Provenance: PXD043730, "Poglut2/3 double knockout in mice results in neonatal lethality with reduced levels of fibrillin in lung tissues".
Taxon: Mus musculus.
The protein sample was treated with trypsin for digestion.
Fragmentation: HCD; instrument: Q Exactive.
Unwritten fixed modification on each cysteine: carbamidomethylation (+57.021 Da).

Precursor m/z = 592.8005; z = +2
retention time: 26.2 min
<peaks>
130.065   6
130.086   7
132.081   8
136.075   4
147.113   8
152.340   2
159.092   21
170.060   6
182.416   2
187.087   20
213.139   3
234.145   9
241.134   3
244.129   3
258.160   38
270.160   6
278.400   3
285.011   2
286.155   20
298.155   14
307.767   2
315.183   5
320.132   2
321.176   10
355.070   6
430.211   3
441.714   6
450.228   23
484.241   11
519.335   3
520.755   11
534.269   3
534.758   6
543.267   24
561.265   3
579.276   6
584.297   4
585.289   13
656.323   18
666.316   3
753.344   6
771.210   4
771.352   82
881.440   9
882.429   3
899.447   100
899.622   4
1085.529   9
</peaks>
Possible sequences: {"VWKDATYSSK": "very strong"}
Modifications: none | Formula: C54H81N13O17 | Calculated monoisotopic mass: 1183.5873 Da | Mass error: -0.8 ppm | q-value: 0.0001 | Residues whose order the peaks leave open: none
Interpreted peaks:
130.086  y1-17
136.075  Y immonium
147.113  y1
159.092  W immonium
234.145  y2
244.129  internal KD
258.160  a2
286.155  b2
315.183  internal WK
321.176  y3
430.211  internal WKD
441.714  y8-17^2
450.228  y8^2
484.241  y4
534.758  y9-17^2
543.267  y9^2
585.289  y5
656.323  y6
753.344  y7-18
771.352  y7
881.440  y8-18
899.447  y8
1085.529  y9